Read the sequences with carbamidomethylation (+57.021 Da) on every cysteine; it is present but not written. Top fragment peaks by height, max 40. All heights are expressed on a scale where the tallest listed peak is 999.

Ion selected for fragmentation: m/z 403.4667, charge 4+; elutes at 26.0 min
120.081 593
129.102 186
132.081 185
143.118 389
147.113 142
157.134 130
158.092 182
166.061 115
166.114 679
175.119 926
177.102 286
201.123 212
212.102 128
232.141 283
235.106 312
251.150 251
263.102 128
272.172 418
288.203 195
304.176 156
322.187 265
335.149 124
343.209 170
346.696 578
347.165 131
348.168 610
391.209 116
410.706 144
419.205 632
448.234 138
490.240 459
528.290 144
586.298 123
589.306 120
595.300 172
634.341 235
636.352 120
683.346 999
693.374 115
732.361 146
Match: EVHAAVALHPNEAPR, very likely
Modified residues: none
Formula: C70H111N23O21
Calculated mass: 1609.8325 Da
Precursor error: +3.2 ppm
Explained intensity: 49%
Cleavages seen: 6 of 14
Precursor neutral mass: 1609.838 Da
Order not fixed by the main ion series: E1-L8, N11-E12
Peak annotations: y1-NH3 (158.09); y1 (175.12); a2 (201.12); internal-PN (212.10); internal-LH (251.15); y2 (272.17); internal-ALH (322.19); y3 (343.21); b3-H2O (348.17); y7++ (410.71); b4-H2O (419.21); b5-H2O (490.24); y5 (586.30); b6-H2O (589.31); y6 (683.35)

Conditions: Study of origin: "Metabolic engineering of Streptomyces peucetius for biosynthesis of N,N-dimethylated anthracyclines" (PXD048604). The specimen is from Streptomyces peucetius subsp. caesius. Proteins were proteolysed with trypsin. Spectra were acquired by HCD fragmentation; the instrument was Q Exactive HF.